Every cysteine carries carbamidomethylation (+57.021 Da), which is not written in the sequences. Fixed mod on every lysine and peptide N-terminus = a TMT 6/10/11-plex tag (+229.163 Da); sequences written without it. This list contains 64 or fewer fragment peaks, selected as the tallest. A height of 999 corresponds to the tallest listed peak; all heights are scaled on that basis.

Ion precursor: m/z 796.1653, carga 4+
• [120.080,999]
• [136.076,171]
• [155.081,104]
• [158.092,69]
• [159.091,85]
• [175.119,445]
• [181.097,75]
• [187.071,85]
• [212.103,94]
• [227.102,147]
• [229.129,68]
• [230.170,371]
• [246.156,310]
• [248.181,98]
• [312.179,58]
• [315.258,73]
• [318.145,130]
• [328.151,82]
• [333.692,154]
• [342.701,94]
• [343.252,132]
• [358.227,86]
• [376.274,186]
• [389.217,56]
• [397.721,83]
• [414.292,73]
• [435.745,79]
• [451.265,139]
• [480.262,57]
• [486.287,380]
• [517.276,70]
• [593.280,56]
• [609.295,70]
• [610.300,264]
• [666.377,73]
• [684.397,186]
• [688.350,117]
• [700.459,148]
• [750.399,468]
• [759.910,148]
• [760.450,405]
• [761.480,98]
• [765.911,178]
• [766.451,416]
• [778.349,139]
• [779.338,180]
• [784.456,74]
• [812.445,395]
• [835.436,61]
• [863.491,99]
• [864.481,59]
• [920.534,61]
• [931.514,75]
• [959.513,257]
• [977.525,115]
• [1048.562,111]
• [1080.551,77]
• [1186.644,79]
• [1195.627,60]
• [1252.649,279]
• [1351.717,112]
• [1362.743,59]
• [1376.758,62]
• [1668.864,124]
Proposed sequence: QQPTQFINPETPGYVGFANLPNQVHR
Posterior probability: 99%
Mods: only the fixed ones
Calculated mass: 3180.6308 Da
Precursor mass error: +0.4 ppm
Matched intensity: 55%
Bond coverage: 16 of 25
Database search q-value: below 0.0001
From protein: Septin-2 (SEPTIN2, Q15019)
Residues: 4-29
Species: Homo sapiens
Precursor neutral mass: 3180.632 Da
Residues whose order the peaks leave open: P3-T4, I7-N8, P9-T11, P12-Y14, P21-V24
Identified fragments: 175.119 is y1 +R, 312.179 is y2 +H, 750.399 is y6, 863.491 is y7 +L, 977.525 is y8 +N, 1048.562 is y9 +A, 1195.627 is y10 +F, 1252.649 is y11 +G, 1351.717 is y12 +V, 1668.864 is y15 +PGY, 358.227 is b1 +Q, 486.287 is b2 +Q, 684.397 is b4 +PT, 812.445 is b5 +Q, 959.513 is b6 +F, 1186.644 is b8 +IN, 158.092 is y1-17, 666.377 is b4-18, 931.514 is a6, 155.081 is internal PG, 212.103 is internal NP, 227.102 is internal PE, 318.145 is internal PGY, 328.151 is internal PET, 389.217 is internal QFI, 120.080 is F immonium, 136.076 is Y immonium, 230.170 is tag ion

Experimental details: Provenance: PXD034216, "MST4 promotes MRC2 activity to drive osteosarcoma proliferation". The sample is from Homo sapiens. Sample conditions: strain: SaOS-2; material: osteosarcoma cells; tmt mix: MST4 overexpression and empty vector control, three replicates each. Digestion enzyme: trypsin. The mass spectrometer used was Orbitrap Fusion, with HCD as the fragmentation method.